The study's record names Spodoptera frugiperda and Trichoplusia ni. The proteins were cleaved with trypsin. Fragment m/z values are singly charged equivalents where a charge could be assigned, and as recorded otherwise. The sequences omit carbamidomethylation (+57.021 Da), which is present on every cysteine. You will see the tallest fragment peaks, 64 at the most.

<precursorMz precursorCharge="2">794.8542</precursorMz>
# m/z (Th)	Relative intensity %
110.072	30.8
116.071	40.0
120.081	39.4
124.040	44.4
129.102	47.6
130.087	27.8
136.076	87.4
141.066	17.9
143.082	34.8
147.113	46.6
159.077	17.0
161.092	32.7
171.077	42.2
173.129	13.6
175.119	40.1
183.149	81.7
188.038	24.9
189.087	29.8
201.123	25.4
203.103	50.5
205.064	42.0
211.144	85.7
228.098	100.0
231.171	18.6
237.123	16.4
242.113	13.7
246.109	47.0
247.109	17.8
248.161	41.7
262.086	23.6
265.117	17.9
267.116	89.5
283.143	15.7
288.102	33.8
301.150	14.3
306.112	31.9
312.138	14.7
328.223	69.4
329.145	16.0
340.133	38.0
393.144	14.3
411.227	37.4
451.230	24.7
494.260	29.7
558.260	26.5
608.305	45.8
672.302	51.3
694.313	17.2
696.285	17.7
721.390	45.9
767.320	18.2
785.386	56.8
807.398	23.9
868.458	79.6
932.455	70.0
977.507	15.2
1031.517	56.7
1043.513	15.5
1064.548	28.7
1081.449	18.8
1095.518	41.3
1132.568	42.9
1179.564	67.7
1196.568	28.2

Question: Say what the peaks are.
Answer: y1 (147.113) | y2 (248.161) | y3 (411.227) | y4 (558.260) | y5 (672.302) | y6 (785.386) | y7 (932.455) | y8 (1095.518) | y9 (1196.568) | b2 (189.087) | b3 (246.109) | b4 (393.144) | y1-H2O (129.102) | y1-NH3 (130.087) | y4-CH4SO (494.260) | y5-CH4SO (608.305) | y6-CH4SO (721.390) | y7-CH4SO (868.458) | y8-CH4SO (1031.517) | y9-CH4SO (1132.568) | b2-H2O (171.077) | b3-H2O (228.098) | b4-CH4SO (329.145) | a2 (161.092) | internal-TGM[+15.9949]-H2O (288.102) | internal-TGM[+15.9949] (306.112) | Imm-F (120.081) | Imm-Y (136.076)

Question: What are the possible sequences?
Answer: STGM[+15.9949]TYFLNM[+15.9949]YTK, probability 99%